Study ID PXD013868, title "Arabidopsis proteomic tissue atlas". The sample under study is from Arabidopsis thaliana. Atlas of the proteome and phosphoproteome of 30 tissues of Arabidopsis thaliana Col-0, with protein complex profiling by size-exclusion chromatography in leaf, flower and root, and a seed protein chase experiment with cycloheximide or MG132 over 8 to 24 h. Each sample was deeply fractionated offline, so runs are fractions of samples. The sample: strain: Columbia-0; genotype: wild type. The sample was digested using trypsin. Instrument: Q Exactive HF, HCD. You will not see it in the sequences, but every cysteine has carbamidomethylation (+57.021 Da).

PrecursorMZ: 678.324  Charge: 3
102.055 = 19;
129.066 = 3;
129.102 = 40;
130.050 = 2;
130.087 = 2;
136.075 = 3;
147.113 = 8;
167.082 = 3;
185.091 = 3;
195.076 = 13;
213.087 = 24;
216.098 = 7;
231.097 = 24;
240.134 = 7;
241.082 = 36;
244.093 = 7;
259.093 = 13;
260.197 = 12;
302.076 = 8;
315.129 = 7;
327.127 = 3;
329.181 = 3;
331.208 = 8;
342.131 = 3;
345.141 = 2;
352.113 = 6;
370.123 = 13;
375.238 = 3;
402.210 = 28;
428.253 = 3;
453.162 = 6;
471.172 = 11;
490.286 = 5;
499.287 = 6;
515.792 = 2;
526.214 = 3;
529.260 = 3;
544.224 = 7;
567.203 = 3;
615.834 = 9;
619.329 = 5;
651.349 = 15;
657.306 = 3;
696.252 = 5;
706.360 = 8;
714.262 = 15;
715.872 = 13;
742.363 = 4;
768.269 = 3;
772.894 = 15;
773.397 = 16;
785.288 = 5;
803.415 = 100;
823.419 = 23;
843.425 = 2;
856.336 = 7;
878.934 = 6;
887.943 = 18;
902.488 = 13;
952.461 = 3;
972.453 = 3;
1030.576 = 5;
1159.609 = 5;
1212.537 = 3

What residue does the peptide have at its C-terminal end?
Lysine, K.

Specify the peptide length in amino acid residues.
Peptide length = 18 residues.

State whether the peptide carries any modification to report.
None to report.

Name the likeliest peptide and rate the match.
EEETNEAAEKVPSETELK (confident)

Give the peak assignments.
803.415 -> y7+; 129.102 -> y1-H2O+; 241.082 -> b2-H2O+; 402.210 -> y7++; 231.097 -> a2+; 823.419 -> y15++; 102.055 -> a1+; 887.943 -> y16++; 773.397 -> y14++ M+1; 651.349 -> y12++; 714.262 -> b6-H2O+; 772.894 -> y14++; 715.872 -> y13++; 259.093 -> b2+; 902.488 -> y8+; 370.123 -> b3-H2O+; 260.197 -> y2+; 471.172 -> b4-H2O+; 615.834 -> y11++; 706.360 -> y6+; 147.113 -> y1+; 216.098 -> internal TN; 856.336 -> b8-H2O+; 544.224 -> internal PSETE; 244.093 -> internal NE; 315.129 -> internal NEA; 878.934 -> y16-H2O++; 490.286 -> y4+; 1030.576 -> y9+; 1159.609 -> y10+; 785.288 -> b7-H2O+; 619.329 -> y5+; 167.082 -> internal PS-H2O; 327.127 -> internal ETN-H2O; 428.253 -> internal AEKV; 1212.537 -> b11-H2O+; 185.091 -> internal PS; 952.461 -> y17++; 657.306 -> internal PSETEL; 329.181 -> internal AEK; 130.087 -> y1-NH3+; 515.792 -> y9++; 345.141 -> internal ETN